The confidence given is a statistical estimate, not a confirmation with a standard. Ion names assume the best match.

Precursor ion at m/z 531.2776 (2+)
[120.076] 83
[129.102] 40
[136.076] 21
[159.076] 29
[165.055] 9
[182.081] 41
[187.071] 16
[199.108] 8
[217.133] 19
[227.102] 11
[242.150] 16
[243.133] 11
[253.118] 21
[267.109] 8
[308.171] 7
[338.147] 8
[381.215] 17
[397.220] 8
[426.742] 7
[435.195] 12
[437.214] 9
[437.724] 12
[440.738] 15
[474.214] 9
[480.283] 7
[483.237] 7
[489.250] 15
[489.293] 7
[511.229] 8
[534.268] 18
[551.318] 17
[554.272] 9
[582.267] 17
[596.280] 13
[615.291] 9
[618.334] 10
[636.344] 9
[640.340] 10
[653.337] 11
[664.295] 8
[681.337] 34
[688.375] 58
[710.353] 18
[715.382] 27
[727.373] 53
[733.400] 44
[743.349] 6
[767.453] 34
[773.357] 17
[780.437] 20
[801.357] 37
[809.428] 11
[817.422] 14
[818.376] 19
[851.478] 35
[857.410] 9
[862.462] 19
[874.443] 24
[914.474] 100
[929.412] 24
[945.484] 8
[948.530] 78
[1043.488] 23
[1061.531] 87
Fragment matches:
mz,ion
182.081,y1 +Y
253.118,y2 +A
381.215,y3 +K
480.283,y4 +V
551.318,y5 +A
688.375,y6 +H
817.422,y7 +E
914.474,y8 +P
511.229,b4
582.267,b5 +A
681.337,b6 +V
809.428,b7 +K
440.738,b8^2+ +A
862.462,b8-18
217.133,a2
483.237,a4
554.272,a5
653.337,a6
308.171,int HAV
338.147,int EHA
435.195,int PEHA
437.214,int EHAV
534.268,int PEHAV
136.076,imm(Y)
Best match: FPEHAVKAY (prob. 99%)
Chemical formula: C51H72N12O13
Precursor error: +6.1 ppm
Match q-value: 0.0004
Protein's organism: Homo sapiens
Residues whose order the peaks leave open: none
Apparently also in the isolation window: DAFSKDHQL (2+), giving b2 187.071, y3 397.220, y5 640.340, b6 664.295, y6 727.373, b7 801.357, y7 874.443, b8 929.412, y8 945.484

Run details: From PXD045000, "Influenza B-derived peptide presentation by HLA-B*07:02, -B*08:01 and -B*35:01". Sample from Homo sapiens. Sample conditions: strain: C1R.B*35:01; material: B-lymphoblastoid cells; genotype: transfected with HLA-B*35:01; treatment: uninfected; extract: HLA class I peptides immunopurified with W6/32 antibody; fraction: pool 2. Was there a digestion step? No, the peptides were measured without protease treatment. What were the spectra measured on? Q Exactive.